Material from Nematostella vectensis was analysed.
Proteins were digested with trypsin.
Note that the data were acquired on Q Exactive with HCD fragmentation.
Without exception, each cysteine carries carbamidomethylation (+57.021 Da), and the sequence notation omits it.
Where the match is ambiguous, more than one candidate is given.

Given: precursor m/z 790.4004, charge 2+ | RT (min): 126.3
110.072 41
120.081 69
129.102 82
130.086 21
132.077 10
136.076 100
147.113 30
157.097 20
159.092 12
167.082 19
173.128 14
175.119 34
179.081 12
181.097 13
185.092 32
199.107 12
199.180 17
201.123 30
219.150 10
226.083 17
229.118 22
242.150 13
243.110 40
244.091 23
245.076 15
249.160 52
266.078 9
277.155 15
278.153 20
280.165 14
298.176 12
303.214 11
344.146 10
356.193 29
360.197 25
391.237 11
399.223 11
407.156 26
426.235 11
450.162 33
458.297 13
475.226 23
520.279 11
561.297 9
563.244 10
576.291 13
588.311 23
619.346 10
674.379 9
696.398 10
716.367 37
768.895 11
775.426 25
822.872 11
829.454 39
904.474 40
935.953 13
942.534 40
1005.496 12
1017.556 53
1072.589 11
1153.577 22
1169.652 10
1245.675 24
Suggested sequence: [+43.0058]-YQDILETLEEKR
Assignment confidence: 0.90
Not ruled out: none found
Modified residues: carbamylation on the N-terminus | Elemental formula: C68H110N18O25 | Error: -1.7 ppm | Measured neutral mass: 1578.786 Da
Peaks accounted for: {"136.076": "imm Y", "1017.556": "y8", "904.474": "y7", "175.119": "y1", "450.162": "b3", "775.426": "y6", "1245.675": "y10", "179.081": "a1", "303.214": "y2", "563.244": "b4", "561.297": "y4", "674.379": "y5"}